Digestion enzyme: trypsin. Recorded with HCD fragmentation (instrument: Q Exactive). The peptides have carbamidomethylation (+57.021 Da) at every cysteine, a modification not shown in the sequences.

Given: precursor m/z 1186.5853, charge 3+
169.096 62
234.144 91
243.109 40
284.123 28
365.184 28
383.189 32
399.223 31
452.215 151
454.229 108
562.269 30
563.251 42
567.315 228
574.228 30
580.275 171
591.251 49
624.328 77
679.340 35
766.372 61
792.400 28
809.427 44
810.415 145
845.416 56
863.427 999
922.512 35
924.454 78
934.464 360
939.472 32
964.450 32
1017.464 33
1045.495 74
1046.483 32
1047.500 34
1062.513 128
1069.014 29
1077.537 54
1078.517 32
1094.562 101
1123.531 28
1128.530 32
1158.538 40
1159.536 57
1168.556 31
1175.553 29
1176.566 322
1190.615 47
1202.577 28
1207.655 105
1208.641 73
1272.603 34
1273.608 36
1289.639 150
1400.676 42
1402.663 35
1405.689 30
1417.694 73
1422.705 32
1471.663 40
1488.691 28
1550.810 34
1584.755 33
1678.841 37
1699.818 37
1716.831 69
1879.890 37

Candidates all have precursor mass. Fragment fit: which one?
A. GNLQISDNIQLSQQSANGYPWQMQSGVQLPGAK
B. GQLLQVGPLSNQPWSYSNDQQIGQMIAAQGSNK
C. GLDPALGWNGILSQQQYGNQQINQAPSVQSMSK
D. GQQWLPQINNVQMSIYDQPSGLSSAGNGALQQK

The answer is C.

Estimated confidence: 99%
Identified fragments: y2 +SK (234.14), y3 +M (365.18), y4 +S (452.22), y5 +Q (580.28), y6 +V (679.34), y7 +S (766.37), y8 +P (863.43), y9 +A (934.46), y10 +Q (1062.51), y11 +N (1176.57), y12 +I (1289.64), y13 +Q (1417.69), y16 +GNQ (1716.83), y17 +Y (1879.89), b4 (383.19), b5 +A (454.23), b6 +L (567.32), b7 +G (624.33), b8 +W (810.42), b9 +N (924.45), b11 +GI (1094.56), b12 +L (1207.66), b15 +SQQ (1550.81), b16 +Q (1678.84), y5-H2O (562.27), y5-NH3 (563.25), y8-H2O (845.42), y10-NH3 (1045.50), y11-H2O (1158.54), y11-NH3 (1159.54), y12-NH3 (1272.60), y13-NH3 (1400.68), y16-NH3 (1699.82), y20-H2O++ (1123.53), b8-H2O (792.40), b10-NH3 (964.45), b11-NH3 (1077.54), b12-NH3 (1190.62), b14-NH3 (1405.69), PA internal (169.10), NQ internal (243.11), DPA internal (284.12), y12-NH3 M+1 (1273.61)